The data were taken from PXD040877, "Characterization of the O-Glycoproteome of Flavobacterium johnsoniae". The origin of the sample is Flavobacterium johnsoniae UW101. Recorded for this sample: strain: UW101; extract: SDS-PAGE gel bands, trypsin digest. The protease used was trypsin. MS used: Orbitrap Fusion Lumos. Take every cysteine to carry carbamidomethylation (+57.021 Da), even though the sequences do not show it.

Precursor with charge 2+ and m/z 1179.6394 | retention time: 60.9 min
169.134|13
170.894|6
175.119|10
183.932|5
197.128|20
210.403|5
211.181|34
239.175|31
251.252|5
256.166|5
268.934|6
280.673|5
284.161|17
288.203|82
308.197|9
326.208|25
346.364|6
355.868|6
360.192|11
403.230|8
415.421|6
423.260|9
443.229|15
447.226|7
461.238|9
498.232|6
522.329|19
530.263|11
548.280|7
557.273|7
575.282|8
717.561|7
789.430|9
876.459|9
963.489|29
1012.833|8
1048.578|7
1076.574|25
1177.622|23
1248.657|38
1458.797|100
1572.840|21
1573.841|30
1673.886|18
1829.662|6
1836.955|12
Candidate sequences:
- [+26.0157]-IVSPVYTNPIATISSSWLDIR (fairly high, 85%)
Theoretical neutral mass: 2357.2631 Da; Precursor error: +0.5 ppm; Explained intensity: 83%; Bond coverage: 16 of 20; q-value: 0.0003; Protein match: RagB/SusD domain protein (Fjoh_4558, A5FB66); Protein's organism: Flavobacterium johnsoniae; Residues whose order the peaks leave open: I1-V2, P9-I10, S16-L18
Fragment annotation: y1 175.12, y2 288.20, y3 403.23, y6 789.43, y7 876.46, y8 963.49, y9 1076.57, y10 1177.62, y11 1248.66, y13 1458.80, y14 1572.84, y15 1673.89, y16 1836.96, b2 239.18, b3 326.21, b4 423.26, b5 522.33, b3-H2O 308.20, a2 211.18, int. PV-CO 169.13, int. PV 197.13, int. VSP 284.16, int. PVY 360.19, int. SPVY 447.23, int. PVYT 461.24, int. PVYTN 575.28, y14 13C 1573.84